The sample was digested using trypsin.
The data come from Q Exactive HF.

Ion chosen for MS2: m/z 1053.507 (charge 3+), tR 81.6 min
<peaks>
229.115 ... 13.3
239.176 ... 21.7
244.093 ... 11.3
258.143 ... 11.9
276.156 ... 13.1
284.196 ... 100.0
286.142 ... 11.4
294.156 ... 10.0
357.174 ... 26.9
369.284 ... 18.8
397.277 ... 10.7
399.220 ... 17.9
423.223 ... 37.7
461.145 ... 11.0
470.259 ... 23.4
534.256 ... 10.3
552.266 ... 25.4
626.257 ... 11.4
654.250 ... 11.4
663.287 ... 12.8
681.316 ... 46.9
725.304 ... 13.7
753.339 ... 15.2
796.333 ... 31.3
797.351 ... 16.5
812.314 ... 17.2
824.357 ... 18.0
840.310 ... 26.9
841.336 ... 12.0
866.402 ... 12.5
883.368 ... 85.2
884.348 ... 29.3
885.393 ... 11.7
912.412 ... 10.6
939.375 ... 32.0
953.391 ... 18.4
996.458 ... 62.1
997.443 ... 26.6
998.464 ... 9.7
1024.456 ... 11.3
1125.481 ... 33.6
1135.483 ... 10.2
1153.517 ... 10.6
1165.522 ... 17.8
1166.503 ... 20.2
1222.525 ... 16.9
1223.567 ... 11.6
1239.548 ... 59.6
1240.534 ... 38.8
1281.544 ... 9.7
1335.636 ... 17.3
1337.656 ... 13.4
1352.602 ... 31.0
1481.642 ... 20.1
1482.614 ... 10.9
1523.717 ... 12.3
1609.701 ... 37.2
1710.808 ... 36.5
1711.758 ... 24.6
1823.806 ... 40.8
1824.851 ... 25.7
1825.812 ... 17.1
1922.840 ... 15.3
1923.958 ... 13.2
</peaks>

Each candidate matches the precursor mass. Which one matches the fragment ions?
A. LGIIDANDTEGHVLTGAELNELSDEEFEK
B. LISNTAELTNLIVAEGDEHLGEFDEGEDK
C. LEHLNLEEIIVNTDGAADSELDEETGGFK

It is A, LGIIDANDTEGHVLTGAELNELSDEEFEK.

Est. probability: 99%
Assignments: 276.156 is y2 +EK, 423.223 is y3 +F, 552.266 is y4 +E, 681.316 is y5 +E, 796.333 is y6 +D, 883.368 is y7 +S, 996.458 is y8 +L, 1125.481 is y9 +E, 1239.548 is y10 +N, 1352.602 is y11 +L, 1481.642 is y12 +E, 1609.701 is y14 +GA, 284.196 is b3 +LGI, 397.277 is b4 +I, 1335.636 is b13, 258.143 is y2-H2O, 534.256 is y4-H2O, 663.287 is y5-H2O, 1222.525 is y10-NH3, 1165.522 is y21-NH3 2+, 369.284 is a4, 244.093 is internal NE, 294.156 is internal GHV, 357.174 is internal ELN, 399.220 is internal GIID, 470.259 is internal LNEL